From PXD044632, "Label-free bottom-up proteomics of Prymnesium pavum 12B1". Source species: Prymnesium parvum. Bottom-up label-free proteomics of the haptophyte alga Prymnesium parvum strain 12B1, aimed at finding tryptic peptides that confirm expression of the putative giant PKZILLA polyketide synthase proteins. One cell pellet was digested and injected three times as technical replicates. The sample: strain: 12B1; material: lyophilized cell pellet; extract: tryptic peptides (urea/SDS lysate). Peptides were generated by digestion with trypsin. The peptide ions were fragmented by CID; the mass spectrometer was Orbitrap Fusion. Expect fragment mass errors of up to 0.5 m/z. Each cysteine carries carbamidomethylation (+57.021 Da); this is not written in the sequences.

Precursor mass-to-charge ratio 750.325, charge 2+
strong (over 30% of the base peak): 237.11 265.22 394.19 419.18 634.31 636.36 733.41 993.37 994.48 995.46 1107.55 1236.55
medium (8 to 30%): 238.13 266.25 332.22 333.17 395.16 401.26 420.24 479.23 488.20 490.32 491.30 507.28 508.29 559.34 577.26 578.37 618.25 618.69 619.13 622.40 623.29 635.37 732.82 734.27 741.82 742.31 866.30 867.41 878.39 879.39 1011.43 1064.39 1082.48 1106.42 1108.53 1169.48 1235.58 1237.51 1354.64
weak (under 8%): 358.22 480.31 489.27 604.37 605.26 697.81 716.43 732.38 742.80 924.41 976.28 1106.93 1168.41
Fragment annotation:
332.22,y3
419.18,y4
490.32,y5
577.26,y6
634.31,y7
878.39,y9
993.37,y10
1106.42,y11
1235.58,y12
618.25,y12^2
265.22,b2
394.19,b3
507.28,b4
622.40,b5
866.30,b7
1168.41,b11
401.26,y4-H2O
559.34,y6-H2O
732.38,y8-NH3
976.28,y10-NH3
604.37,b5-H2O
605.26,b5-NH3
733.41,b6-H2O
237.11,a2
479.23,a4
420.24,y4 M+1
734.27,b6-H2O M+1
Rank 1: TYEIDEDGSASGQK [99%]
PTMs: none; Intensity explained: 45%; Bonds covered: 9 of 13; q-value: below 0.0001; Source protein: Calmodulin (AB1Y20_001329, A0AB34KD48); Organism: Prymnesium parvum; Observed mass: 1498.635 Da; Order not fixed by the main ion series: T1-Y2, E6-D7, G12-K14